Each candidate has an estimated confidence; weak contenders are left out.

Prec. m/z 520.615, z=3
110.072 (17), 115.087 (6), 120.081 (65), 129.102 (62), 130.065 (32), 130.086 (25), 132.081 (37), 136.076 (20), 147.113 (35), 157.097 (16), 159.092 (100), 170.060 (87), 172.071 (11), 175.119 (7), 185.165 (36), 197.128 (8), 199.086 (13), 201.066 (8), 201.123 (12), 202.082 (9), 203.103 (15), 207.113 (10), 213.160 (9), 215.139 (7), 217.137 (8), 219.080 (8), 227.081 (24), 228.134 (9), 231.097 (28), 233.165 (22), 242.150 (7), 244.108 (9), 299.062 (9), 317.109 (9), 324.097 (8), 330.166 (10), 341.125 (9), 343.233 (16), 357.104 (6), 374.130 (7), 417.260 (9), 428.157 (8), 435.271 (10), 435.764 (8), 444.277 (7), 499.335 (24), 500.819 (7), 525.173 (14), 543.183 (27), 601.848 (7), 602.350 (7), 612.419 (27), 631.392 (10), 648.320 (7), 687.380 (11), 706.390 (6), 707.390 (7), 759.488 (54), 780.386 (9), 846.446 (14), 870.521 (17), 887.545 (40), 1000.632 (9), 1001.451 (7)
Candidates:
* WGNSDIQFIRPVK | confident, 99%
Mods: none; Chemical formula: C72H110N20O19; Intensity explained: 54%; Backbone bonds with an ion: 10 of 12; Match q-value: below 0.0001; Protein match: Glycine--tRNA ligase beta subunit (glyS, B6EGT3); Residues the ladder does not order: S4-D5, P11-V12
Fragment ions: 147.113 y1, 343.233 y3, 499.335 y4, 612.419 y5, 759.488 y6, 887.545 y7, 444.277 y7^2+, 1000.632 y8, 500.819 y8^2+, 601.848 y10^2+, 687.380 y12^2+, 244.108 b2, 129.102 y1-H2O, 130.086 y1-NH3, 870.521 y7-NH3, 435.764 y7-NH3^2+, 341.125 b3-NH3, 428.157 b4-NH3, 543.183 b5-NH3, 172.071 internal-GN, 197.128 internal-PV, 202.082 internal-NS, 242.150 internal-IQ, 317.109 internal-NSD, 374.130 internal-GNSD, 417.260 internal-FIR, 120.081 imm. F, 159.092 imm. W, 602.350 y10^2+ 13C

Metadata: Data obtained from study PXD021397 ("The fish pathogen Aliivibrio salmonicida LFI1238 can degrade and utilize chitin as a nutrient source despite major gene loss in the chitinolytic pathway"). The biological material was derived from Aliivibrio salmonicida LFI1238. Conditions of this sample: strain: LFI1238; medium: minimal medium with 1% beta-chitin as sole carbon source; time: mid-exponential phase. Digestion: trypsin. The instrument was Q Exactive, and the fragmentation method was HCD.